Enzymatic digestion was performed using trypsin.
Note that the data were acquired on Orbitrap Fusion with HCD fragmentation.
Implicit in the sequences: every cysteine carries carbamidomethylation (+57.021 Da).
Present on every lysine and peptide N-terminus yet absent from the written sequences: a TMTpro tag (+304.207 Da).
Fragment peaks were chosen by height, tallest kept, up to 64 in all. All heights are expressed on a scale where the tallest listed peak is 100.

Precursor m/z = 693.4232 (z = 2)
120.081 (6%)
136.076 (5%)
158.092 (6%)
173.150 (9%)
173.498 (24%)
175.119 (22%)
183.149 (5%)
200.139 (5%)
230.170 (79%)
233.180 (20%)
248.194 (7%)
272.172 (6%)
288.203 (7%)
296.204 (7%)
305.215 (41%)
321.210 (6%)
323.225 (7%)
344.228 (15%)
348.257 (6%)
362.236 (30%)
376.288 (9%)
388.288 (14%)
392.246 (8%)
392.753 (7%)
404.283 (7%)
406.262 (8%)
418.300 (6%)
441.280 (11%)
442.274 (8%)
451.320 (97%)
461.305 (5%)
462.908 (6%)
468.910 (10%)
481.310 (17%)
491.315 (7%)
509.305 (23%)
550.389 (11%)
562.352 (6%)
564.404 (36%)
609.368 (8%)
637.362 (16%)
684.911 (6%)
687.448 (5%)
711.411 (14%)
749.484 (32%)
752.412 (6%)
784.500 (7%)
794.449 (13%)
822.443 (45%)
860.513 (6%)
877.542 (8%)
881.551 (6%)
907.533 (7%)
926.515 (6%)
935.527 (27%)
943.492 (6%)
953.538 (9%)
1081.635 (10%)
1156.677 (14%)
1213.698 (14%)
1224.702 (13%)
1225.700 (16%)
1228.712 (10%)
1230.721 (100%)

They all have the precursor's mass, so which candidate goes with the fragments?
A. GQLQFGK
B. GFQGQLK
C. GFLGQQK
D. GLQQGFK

B

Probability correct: 90%
Peak labels: 451.32 y1, 564.40 y2, 749.48 y4, 877.54 y5, 362.24 b1, 509.31 b2, 637.36 b3, 822.44 b5, 935.53 b6, 860.51 y5-NH3, 481.31 a2, 609.37 a3, 794.45 a5, 907.53 a6, 684.91 parent-NH3^2, 120.08 F immonium, 305.22 whole tag